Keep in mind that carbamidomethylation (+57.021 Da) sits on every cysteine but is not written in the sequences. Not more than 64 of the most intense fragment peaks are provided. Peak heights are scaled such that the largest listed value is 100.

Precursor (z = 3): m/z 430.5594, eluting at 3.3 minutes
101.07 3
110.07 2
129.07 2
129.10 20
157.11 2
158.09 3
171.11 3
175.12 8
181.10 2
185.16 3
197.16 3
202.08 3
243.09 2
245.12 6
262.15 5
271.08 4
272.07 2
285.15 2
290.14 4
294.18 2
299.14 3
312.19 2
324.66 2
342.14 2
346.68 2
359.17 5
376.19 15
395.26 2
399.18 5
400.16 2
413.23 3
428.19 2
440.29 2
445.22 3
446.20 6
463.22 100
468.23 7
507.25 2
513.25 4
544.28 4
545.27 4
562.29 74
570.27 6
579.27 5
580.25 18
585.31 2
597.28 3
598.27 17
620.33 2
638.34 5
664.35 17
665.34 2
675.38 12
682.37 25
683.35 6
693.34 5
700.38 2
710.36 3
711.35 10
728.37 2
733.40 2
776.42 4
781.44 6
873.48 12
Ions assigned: y1 175.12 | y2 262.15 | y3 376.19 | y4 463.22 | y5 562.29 | y6 675.38 | y7 776.42 | y8 873.48 | b6 728.37 | y1-H2O 157.11 | y1-NH3 158.09 | y2-NH3 245.12 | y3-NH3 359.17 | y4-H2O 445.22 | y4-NH3 446.20 | y5-H2O 544.28 | y5-NH3 545.27 | b2-H2O 271.08 | b2-NH3 272.07 | b3-H2O 399.18 | b3-NH3 400.16 | b5-H2O 597.28 | b5-NH3 598.27 | b5-H2O²⁺ 299.14 | b6-H2O 710.36 | b6-NH3 711.35 | a1 101.07 | a6 700.38 | int(SN) 202.08 | int(PTI-H2O) 294.18 | int(PTI) 312.19 | int(KPTI) 440.29
Candidate: QCKPTIVSNSR
How sure: 99%
Mods: only the fixed ones; Molecular formula: C52H92N18O18S; Calculated monoisotopic mass: 1288.6558 Da; Intensity explained: 66%; Observed mass: 1288.656 Da; Residues the ladder does not order: Q1-K3

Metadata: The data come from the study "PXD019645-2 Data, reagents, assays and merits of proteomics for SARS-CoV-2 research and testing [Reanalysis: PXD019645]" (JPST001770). Proteolytic enzyme: trypsin. Mass spectrometer used: Orbitrap Fusion Lumos.